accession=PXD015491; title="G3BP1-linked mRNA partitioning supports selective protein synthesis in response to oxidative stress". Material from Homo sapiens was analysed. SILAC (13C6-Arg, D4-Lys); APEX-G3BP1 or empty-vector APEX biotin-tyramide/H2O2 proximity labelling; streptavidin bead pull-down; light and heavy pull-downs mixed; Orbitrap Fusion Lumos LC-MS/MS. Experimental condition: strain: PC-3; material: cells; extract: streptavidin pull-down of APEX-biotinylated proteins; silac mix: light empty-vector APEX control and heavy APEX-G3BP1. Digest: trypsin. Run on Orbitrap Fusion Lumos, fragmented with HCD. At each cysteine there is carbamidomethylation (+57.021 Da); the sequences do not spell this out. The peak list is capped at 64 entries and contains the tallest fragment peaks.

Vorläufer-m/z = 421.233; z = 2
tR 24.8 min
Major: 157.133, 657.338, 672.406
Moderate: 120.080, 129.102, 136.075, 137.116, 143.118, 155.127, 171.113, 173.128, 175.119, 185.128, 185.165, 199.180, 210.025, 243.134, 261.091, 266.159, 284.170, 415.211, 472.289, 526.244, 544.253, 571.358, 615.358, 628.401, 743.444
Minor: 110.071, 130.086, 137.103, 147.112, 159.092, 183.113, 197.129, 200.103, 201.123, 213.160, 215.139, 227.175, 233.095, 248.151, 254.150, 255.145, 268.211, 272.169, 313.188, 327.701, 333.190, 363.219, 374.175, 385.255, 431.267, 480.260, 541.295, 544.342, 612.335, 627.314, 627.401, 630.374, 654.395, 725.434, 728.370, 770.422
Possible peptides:
1. ALIEMEK(+8.01), 0.99
Modifications: a heavy SILAC label on K7
Chemical formula: C30[13C]6H64N6[15N]2O12S
Calculated monoisotopic mass: 840.4506 Da
Cleavages seen: 6 of 6
Source protein: Non-POU domain-containing octamer-binding protein (NONO, Q15233)
Species: Homo sapiens
Measured neutral mass: 840.451 Da
Order taken from the database: none
Peak assignments: a2 at 157.13; y5 at 657.34; y3 at 415.21; y4 at 544.25; b2 at 185.13; y1-H2O at 137.12; y1 at 155.13; y2 at 284.17; y4-H2O at 526.24; y2-H2O at 266.16; y6 at 770.42; int IEM at 374.18